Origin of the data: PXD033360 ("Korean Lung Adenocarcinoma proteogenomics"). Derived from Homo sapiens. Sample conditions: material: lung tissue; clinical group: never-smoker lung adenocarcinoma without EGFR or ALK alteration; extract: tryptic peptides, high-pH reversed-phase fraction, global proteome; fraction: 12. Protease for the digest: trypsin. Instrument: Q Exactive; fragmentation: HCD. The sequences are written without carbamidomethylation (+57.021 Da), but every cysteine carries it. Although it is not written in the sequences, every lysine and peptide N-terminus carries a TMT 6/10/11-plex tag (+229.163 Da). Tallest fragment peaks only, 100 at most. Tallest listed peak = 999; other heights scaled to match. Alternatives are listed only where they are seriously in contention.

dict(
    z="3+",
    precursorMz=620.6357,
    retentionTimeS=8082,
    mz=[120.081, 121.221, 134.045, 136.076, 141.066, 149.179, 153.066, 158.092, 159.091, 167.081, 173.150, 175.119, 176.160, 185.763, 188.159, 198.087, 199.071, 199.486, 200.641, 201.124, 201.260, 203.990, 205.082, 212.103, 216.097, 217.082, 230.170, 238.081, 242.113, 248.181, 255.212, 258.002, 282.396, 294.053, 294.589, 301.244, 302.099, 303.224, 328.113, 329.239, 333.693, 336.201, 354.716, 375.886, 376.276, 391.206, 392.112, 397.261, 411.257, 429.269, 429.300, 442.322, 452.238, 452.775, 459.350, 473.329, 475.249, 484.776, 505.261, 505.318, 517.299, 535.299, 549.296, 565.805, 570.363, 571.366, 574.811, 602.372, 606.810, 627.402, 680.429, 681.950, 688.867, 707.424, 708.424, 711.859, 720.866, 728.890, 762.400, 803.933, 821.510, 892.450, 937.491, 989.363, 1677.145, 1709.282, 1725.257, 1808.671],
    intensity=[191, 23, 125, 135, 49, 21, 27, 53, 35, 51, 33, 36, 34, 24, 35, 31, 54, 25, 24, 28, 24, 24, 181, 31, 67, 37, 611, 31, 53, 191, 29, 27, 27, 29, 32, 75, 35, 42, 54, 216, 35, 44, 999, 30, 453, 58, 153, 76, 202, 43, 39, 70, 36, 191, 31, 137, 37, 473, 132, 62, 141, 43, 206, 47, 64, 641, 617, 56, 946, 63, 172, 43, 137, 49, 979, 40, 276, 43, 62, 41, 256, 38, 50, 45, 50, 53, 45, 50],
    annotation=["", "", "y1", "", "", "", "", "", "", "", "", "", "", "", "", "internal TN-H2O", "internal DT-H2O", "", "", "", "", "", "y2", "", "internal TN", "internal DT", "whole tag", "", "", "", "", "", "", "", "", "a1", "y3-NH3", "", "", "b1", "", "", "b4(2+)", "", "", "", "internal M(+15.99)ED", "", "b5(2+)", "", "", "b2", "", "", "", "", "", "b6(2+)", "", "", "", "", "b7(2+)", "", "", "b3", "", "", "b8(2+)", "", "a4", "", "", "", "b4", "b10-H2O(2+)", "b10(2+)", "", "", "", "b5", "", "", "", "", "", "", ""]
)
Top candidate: VIEHIM(+15.99)EDLDTNAD
Estimated probability: 99%
Other contenders: none found
Modifications: oxidation on M6
Molecular formula: C75[13C]4H127N18[15N]O30S
Backbone bonds with an ion: 11 of 13
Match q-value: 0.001
Species: Homo sapiens
Residues whose order the peaks leave open: L9-D10, T11-N12